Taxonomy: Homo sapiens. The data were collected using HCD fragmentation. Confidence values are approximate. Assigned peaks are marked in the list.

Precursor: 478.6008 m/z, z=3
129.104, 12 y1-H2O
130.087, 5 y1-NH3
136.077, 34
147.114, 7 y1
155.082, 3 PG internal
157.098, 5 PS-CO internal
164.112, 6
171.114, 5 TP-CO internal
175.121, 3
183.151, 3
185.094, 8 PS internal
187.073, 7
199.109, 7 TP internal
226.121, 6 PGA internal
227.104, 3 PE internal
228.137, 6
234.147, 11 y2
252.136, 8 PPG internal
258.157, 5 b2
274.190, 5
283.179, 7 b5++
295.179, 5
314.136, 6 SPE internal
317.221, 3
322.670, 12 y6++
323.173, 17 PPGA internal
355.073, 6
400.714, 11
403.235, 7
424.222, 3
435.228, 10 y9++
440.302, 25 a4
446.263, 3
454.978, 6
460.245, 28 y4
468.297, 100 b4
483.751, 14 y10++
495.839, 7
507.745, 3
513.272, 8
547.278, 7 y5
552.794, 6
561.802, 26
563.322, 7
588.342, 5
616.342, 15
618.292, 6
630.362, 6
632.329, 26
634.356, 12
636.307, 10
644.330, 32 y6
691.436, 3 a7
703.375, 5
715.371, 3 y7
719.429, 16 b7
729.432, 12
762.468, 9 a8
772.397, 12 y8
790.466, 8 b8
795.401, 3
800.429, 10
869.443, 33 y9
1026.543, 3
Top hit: RTPLPPGAPSPESK
ID confidence: confident
Lower-ranked matches: nothing close
Mods: none; Chemical formula: C63H104N18O20; Intensity explained: 61%; Backbone bonds with an ion: 10 of 13; From protein: Sialic acid-binding Ig-like lectin 10 (SIGLEC10, Q96LC7); Taxon: Homo sapiens